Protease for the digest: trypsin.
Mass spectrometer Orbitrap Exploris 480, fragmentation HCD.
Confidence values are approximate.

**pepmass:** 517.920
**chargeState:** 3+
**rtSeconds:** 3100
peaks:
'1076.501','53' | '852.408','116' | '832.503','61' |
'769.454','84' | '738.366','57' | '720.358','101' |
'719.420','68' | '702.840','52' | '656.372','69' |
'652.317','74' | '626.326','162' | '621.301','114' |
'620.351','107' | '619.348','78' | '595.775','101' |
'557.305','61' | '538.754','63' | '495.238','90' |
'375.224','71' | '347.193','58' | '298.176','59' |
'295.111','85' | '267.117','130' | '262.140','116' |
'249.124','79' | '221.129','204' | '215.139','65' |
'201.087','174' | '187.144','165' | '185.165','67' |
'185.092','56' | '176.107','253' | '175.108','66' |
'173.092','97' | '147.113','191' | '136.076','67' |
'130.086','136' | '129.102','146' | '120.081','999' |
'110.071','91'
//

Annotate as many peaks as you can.
110.071 -> H immonium | 120.081 -> F immonium | 129.102 -> y1-H2O | 130.086 -> y1-NH3 | 136.076 -> Y immonium | 147.113 -> y1 | 173.092 -> internal AE-CO | 187.144 -> internal TI-CO | 201.087 -> internal AE | 215.139 -> internal TI | 221.129 -> a2 | 249.124 -> b2 | 262.140 -> y2 | 375.224 -> y3 | 495.238 -> y8²⁺ | 538.754 -> y9²⁺ | 595.775 -> y10²⁺ | 652.317 -> y11²⁺ | 702.840 -> y12²⁺ | 720.358 -> y6-H2O | 738.366 -> y6 | 852.408 -> y7 | 1076.501 -> y9

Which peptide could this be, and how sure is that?
FTINSHNYAELDK, confident